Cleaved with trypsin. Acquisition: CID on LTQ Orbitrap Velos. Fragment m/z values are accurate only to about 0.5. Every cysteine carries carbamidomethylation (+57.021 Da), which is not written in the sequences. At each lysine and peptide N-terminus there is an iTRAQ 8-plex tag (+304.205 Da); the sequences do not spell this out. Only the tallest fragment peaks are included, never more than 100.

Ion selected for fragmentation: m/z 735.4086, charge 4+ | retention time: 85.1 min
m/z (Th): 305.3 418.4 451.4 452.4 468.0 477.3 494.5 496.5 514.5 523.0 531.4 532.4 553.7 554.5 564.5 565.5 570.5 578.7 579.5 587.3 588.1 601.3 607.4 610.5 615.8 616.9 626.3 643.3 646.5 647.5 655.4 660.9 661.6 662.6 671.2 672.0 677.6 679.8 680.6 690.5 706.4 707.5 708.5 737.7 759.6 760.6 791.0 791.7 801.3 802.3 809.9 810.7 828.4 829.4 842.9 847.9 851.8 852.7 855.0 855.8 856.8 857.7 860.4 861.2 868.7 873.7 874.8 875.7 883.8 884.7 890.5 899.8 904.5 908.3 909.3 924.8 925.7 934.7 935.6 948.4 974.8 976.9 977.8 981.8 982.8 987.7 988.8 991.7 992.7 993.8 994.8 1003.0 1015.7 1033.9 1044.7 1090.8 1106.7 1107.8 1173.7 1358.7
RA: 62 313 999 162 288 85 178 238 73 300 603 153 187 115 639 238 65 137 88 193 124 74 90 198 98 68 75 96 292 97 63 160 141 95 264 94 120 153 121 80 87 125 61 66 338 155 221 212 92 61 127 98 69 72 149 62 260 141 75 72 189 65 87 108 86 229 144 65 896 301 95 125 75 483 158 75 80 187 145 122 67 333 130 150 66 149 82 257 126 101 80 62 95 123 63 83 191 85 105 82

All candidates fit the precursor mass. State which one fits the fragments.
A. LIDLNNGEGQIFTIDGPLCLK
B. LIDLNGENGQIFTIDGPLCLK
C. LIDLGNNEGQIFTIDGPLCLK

A, that is, LIDLNNGEGQIFTIDGPLCLK.

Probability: 99%
Peak labels:
451.4 y1
883.8 y13²⁺
564.5 y2
531.4 b2
908.3 b14-H2O²⁺
759.6 b4
976.9 y15²⁺
418.4 b1
646.5 b3
468.0 y5²⁺
991.7 y6
496.5 y6²⁺
565.5 y2+i
873.7 b5
791.0 y11²⁺
610.5 y8²⁺
1106.7 y7
934.7 y5
452.4 y1+i
760.6 b4+i
532.4 b2+i
987.7 b6
874.8 b5+i
809.9 b12²⁺
992.7 y6+i
707.5 y3-NH3
1033.9 y16²⁺
948.4 y14²⁺
1173.7 b8
647.5 b3+i
1107.8 y7+i
1090.8 y17²⁺
988.8 b6+i
1358.7 b10
855.0 y12²⁺
1044.7 b7
1003.0 b16²⁺
708.5 y3-NH3+i